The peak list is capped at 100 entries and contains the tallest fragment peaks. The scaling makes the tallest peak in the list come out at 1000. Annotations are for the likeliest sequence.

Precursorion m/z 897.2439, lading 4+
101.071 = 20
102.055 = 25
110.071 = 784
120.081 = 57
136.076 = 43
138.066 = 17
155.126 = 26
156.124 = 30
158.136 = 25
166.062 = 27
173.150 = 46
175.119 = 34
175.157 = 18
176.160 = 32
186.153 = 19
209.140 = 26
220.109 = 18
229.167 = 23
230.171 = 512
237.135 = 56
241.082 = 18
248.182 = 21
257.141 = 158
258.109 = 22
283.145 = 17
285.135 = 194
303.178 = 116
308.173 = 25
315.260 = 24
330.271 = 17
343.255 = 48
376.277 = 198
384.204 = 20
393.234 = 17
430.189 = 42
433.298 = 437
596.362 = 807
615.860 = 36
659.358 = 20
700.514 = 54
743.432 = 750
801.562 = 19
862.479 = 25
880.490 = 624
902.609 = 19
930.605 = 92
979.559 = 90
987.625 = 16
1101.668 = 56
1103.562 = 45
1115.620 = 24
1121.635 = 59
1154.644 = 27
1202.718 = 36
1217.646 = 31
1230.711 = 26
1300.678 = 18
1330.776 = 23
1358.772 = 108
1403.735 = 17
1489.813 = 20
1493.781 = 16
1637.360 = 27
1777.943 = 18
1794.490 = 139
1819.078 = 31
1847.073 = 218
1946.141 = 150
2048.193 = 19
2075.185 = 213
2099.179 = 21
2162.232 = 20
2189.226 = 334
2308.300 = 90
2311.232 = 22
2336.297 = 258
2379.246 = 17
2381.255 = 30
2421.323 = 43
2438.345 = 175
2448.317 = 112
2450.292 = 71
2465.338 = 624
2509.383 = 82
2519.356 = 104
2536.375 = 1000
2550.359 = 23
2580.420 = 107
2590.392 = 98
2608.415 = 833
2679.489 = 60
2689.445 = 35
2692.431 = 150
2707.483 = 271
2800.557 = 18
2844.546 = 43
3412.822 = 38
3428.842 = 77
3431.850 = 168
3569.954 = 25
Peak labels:
y1 +K(tmt): 376.28
y2 +G: 433.30
y3 +Y: 596.36
y4 +F: 743.43
y5 +H: 880.49
y6 +V: 979.56
y8 +AA: 1121.64
b1 +(tmt)-L: 343.26
b2 +K(tmt): 700.51
b3 +T: 801.56
b4 +E: 930.61
b5 +G: 987.63
b6 +N: 1101.67
b7 +E: 1230.71
b7(2+): 615.86
b8 +Q: 1358.77
b9 +M: 1489.81
b10 +K(tmt): 1847.07
b11 +V: 1946.14
b12 +E: 2075.19
b13 +N: 2189.23
b14 +F: 2336.30
b15 +E: 2465.34
b16 +A: 2536.38
y11-18: 1493.78
b15-17: 2448.32
b16-17: 2519.36
b17-17: 2590.39
b18-17: 2689.45
a1: 315.26
a4: 902.61
a7: 1202.72
a8: 1330.78
a10: 1819.08
a14: 2308.30
VH-28 internal: 209.14
VH internal: 237.14
HF-28 internal: 257.14
EQ internal: 258.11
HF internal: 285.14
AVH internal: 308.17
VHF internal: 384.20
imm(Q): 101.07
imm(E): 102.06
imm(H): 110.07
imm(F): 120.08
imm(Y): 136.08
whole tag: 230.17
Peptide: (tmt)-LK(tmt)TEGNEQMK(tmt)VENFEAAVHFYGK(tmt) (confident)
Modified residues: a TMT 6/10/11-plex tag on the N-terminus, a TMT 6/10/11-plex tag on K2, a TMT 6/10/11-plex tag on K10 and a TMT 6/10/11-plex tag on K23
Precursor error: -0.2 ppm
Matched intensity: 73%
Bonds covered: 22 of 22
Source protein: Small glutamine-rich tetratricopeptide repeat-containing protein alpha (SGTA, O43765)
Residues the ladder does not order: none

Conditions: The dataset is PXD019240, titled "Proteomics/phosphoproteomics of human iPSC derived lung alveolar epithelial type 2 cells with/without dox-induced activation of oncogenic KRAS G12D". Material from Homo sapiens was analysed. The sample: strain: iPSC line with NKX2-1 GFP and SFTPC tdTomato reporters; material: iPSC-derived alveolar epithelial type 2 cells; genotype: doxycycline-inducible KRAS G12D in AAVS1; extract: whole proteome; tmt mix: doxycycline vs vehicle. The digesting enzyme was trypsin. The mass spectrometer used for acquisition was Q Exactive HF-X. Charge deconvolution was applied to those fragments whose charge was readable.